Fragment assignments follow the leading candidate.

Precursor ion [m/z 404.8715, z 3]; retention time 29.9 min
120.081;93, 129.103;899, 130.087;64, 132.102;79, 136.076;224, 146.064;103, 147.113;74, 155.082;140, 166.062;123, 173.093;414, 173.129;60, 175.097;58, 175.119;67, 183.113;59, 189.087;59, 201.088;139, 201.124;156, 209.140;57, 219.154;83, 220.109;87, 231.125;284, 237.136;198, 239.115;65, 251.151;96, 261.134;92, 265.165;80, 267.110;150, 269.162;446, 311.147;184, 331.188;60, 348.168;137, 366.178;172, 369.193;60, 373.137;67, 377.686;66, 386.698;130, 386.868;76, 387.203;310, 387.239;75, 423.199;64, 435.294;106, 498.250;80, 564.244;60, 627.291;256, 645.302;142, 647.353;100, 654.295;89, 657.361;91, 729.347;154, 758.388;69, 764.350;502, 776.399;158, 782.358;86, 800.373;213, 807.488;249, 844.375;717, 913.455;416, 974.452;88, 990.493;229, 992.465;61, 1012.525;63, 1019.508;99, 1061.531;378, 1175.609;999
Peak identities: y1 = 132.10, y2 = 269.16, y5 = 647.35, y6 = 776.40, y7 = 913.46, y8 = 1012.53, b2 = 201.09, y2-18 = 251.15, y6-18 = 758.39, y8-17(2+) = 498.25, a2 = 173.09, immonium Y = 136.08
ID: AEVHESYKHL - 99%
Molecular formula: C54H81N15O17
Mass error: -0.7 ppm
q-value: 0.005
Organism: Homo sapiens
Precursor neutral mass: 1211.593 Da
Residues whose order the peaks leave open: A1-E2, S6-K8

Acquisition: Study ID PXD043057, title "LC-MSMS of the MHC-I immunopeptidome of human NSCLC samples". The sample analysed here came from Homo sapiens. Conditions of this sample: material: lung tumor tissue; clinical group: non-small cell lung carcinoma; extract: MHC class I immunoprecipitation (W6/32), eluted peptides. The spectra come from peptides that were not subjected to protease digestion. Data acquired on orbitrap.